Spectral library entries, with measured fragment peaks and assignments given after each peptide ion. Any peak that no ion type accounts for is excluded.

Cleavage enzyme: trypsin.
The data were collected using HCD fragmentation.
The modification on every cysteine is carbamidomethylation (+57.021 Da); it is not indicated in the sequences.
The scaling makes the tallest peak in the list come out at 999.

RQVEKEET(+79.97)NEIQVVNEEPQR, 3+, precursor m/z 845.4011
175.118	295	y_1
226.118	138	internal PQ
242.150	93	internal IQ
285.166	112	b_2
383.202	342	y_3-NH3
384.235	193	b_3
400.229	620	y_3
491.751	156	b_8-H3PO4++
513.276	403	b_4
529.271	295	y_4
548.771	91	b_9-H3PO4++
613.292	472	b_10-H3PO4++
641.371	151	b_5
658.315	115	y_5
662.279	267	b_10++
669.835	290	b_11-H3PO4++
718.823	179	b_11++
733.866	158	b_12-H3PO4++
742.420	87	a_6
770.415	114	b_6
772.356	741	y_6
782.852	218	b_12++
812.741	462	precursor-H3PO4+++
813.073	855	precursor-H3PO4+++ isotope
832.383	174	b_13++
839.393	86	precursor-H2O+++
839.726	245	precursor-NH3+++
871.422	962	y_7
881.920	109	b_14++
899.456	146	b_7
970.491	664	y_8
982.498	133	b_8-H3PO4
1081.528	232	y_9-NH3
1098.551	999	y_9
1211.642	274	y_10
1225.582	126	b_10-H3PO4
1340.676	86	y_11
1454.721	100	y_12
Assignment confidence: 99%

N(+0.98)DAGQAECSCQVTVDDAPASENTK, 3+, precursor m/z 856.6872
231.061	172	b_2
302.098	74	b_3
362.202	86	y_3
373.689	132	y_7++
487.175	82	b_5
578.277	120	y_5
687.264	100	b_7
746.369	999	y_7
817.405	163	y_8
847.290	76	b_8
932.430	144	y_9
1047.458	492	y_10
1146.523	211	y_11
1222.404	125	b_11
1247.576	272	y_12
1321.485	109	b_12
1404.509	74	b_13-H2O
Assignment confidence: 98%